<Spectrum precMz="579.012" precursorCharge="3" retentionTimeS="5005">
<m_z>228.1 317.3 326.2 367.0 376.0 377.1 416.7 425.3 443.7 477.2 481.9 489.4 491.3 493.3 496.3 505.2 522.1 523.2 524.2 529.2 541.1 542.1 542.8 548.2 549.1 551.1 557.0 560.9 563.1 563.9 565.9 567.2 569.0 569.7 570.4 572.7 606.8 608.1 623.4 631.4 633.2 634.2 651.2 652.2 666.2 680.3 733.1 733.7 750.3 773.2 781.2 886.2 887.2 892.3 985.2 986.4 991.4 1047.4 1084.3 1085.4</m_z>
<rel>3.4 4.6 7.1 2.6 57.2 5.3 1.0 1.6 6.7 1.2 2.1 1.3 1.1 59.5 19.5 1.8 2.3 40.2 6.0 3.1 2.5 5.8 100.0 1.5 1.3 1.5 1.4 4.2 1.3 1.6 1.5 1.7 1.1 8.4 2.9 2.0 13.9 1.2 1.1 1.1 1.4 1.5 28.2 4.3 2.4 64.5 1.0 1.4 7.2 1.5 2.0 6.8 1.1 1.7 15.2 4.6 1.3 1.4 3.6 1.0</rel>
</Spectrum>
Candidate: [+229.1629]-PYPADIVVQFK[+229.1629] (prob. 99%)
Modified residues: a TMT 6/10/11-plex tag on the N-terminus and a TMT 6/10/11-plex tag on K11 | Molecular formula: C78[13C]8H133N15[15N]2O20 | Theoretical neutral mass: 1734.0122 Da | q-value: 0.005 | Protein match: Contactin-1 (Cntn1, P12960) | Position in protein: 239-249 | Order taken from the database: P1-D5
Identified fragments: 376.0 is y1, 523.2 is y2, 651.2 is y3, 326.2 is y3²⁺, 750.3 is y4, 773.2 is b5, 886.2 is b6, 443.7 is b6²⁺, 985.2 is b7, 493.3 is b7²⁺, 1084.3 is b8, 542.8 is b8²⁺, 606.8 is b9²⁺, 680.3 is b10²⁺, 377.1 is y1 13C, 524.2 is y2 13C, 652.2 is y3 13C, 887.2 is b6 13C, 986.4 is b7 13C, 1085.4 is b8 13C

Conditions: The sample was prepared from Mus musculus. For digestion, trypsin was used. Fragmentation type: CID. Low-resolution MS/MS; allow 0.5 m/z on fragment masses.